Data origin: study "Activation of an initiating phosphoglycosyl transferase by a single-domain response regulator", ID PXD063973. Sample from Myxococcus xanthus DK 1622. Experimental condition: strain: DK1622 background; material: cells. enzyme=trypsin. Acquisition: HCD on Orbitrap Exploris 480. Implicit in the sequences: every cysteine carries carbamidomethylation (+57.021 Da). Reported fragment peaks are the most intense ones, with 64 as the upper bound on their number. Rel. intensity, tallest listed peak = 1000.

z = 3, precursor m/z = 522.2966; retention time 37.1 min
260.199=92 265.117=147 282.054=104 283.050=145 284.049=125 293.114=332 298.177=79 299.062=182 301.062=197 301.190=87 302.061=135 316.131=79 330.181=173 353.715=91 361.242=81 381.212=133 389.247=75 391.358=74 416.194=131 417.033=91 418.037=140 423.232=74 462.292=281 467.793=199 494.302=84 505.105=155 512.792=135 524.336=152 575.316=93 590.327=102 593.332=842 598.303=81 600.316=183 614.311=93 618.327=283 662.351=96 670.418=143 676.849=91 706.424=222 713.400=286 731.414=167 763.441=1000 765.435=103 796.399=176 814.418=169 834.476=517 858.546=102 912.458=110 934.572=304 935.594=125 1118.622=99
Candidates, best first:
1. FTVVGGGLAGLMTTIK (confident)
Explained intensity: 48%
Source protein: succinate dehydrogenase (sdhA, Q1D6J1)
Location: 8-23
Organism: Myxococcus xanthus
Measured neutral mass: 1563.868 Da
Fragment ions: 260.20 is y2; 361.24 is y3; 462.29 is y4; 593.33 is y5; 706.42 is y6; 353.72 is y6++; 763.44 is y7; 834.48 is y8; 1118.62 is y12; 618.33 is b7; 731.41 is b8; 575.32 is y5-H2O; 330.18 is b3-H2O; 600.32 is b7-H2O; 713.40 is b8-H2O